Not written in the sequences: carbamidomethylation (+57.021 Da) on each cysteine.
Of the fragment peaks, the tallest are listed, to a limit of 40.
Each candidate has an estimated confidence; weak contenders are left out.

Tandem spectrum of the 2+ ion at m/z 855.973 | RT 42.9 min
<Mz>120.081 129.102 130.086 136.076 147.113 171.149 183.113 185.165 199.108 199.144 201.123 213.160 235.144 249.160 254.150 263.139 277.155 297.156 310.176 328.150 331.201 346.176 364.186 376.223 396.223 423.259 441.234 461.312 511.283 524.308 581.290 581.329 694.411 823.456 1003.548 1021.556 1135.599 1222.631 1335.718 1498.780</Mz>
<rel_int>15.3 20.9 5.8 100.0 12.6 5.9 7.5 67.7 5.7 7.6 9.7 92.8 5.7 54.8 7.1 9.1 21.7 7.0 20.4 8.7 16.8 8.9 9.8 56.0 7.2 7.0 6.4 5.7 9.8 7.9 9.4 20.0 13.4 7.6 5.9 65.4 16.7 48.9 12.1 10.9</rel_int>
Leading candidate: LVYISNPTELGTIYK
Est. probability: 0.99
Chemical formula: C80H127N17O24 | Theoretical neutral mass: 1709.9240 Da | Intensity explained: 90% | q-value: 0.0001 | Order not fixed by the main ion series: L1-V2, P7-T8
Assigned peaks: 147.113 (y1); 310.176 (y2); 423.259 (y3); 524.308 (y4); 581.329 (y5); 694.411 (y6); 823.456 (y7); 1021.556 (y9); 511.283 (y9^2+); 1135.599 (y10); 1222.631 (y11); 1335.718 (y12); 1498.780 (y13); 213.160 (b2); 376.223 (b3); 129.102 (y1-H2O); 130.086 (y1-NH3); 1003.548 (y9-H2O); 185.165 (a2); 183.113 (int IS-H2O); 199.108 (int PT); 201.123 (int IS); 235.144 (int VY-CO); 249.160 (int YI-CO); 263.139 (int VY); 277.155 (int YI); 328.150 (int PTE); 346.176 (int YIS-H2O); 364.186 (int YIS); 441.234 (int PTEL); 136.076 (immonium Y)

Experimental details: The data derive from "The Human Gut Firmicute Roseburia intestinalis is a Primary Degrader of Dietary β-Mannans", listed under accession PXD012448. Organism(s): Roseburia intestinalis L1-82. The sample: strain: L1-82; genome: PRJNA30005; medium: YCFA with 0.5% glucose; time: mid-exponential phase. The proteins had been digested by trypsin. The fragmentation method was HCD, and the measurements were made on Q Exactive.